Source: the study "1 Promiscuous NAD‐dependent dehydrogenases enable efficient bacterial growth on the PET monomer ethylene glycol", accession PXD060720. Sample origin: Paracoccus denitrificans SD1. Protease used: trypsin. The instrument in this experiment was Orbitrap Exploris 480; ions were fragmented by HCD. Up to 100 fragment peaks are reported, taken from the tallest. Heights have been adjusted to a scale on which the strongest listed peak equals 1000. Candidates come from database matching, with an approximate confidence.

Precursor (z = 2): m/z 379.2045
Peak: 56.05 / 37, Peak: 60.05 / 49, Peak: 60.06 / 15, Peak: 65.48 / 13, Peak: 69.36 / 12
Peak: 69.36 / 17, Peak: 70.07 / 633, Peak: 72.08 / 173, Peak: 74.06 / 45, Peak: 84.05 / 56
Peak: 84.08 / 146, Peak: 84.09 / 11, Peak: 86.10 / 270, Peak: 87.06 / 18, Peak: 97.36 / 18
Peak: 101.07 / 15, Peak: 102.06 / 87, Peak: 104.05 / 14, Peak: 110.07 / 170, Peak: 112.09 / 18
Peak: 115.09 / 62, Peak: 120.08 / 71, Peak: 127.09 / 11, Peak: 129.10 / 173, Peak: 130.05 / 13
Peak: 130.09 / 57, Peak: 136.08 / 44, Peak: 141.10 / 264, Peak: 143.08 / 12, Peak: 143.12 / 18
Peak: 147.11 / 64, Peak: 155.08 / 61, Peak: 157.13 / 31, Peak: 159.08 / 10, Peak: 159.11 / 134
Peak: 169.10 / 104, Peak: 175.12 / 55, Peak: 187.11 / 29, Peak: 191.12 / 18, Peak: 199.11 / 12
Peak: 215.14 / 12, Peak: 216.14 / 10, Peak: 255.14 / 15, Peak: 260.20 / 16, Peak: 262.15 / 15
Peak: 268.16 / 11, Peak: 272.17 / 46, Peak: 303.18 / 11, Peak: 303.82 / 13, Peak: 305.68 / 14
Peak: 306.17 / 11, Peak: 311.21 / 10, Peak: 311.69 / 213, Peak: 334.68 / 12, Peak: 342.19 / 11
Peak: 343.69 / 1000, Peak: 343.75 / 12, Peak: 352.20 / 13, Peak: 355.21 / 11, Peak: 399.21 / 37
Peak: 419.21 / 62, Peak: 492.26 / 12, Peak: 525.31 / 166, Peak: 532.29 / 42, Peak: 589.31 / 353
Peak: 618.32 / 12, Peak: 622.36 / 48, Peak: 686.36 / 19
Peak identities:
- y6^2+, 343.69
- immonium P, 70.07
- y5, 589.31
- immonium L/I, 86.10
- a2, 141.10
- y6-CH4SO^2+, 311.69
- y5-CH4SO, 525.31
- b2, 169.10
- y3, 419.21
- int. PG, 155.08
- y1, 175.12
- y6-CH4SO, 622.36
- y2, 272.17
- y4, 532.29
- y6, 686.36
- immonium R-NH3, 112.09
- y2-NH3, 255.14
- immonium M, 104.05
- int. PGI, 268.16
- y3-CH4SO, 355.21
- int. PG-CO, 127.09
Top hit: APGIM[Oxidation]PR
Chance of being right: 99%
Other contenders: nothing close
Molecular formula: C32H56N10O9S | Calculated monoisotopic mass: 756.3952 Da | Cleavages seen: 6 of 6 | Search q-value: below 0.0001 | Protein match: ATP synthase subunit alpha (atpA, A1B8N8) | Residues: 133-139 | Protein's organism: Paracoccus denitrificans | Measured neutral mass: 756.394 Da | Residues whose order the peaks leave open: none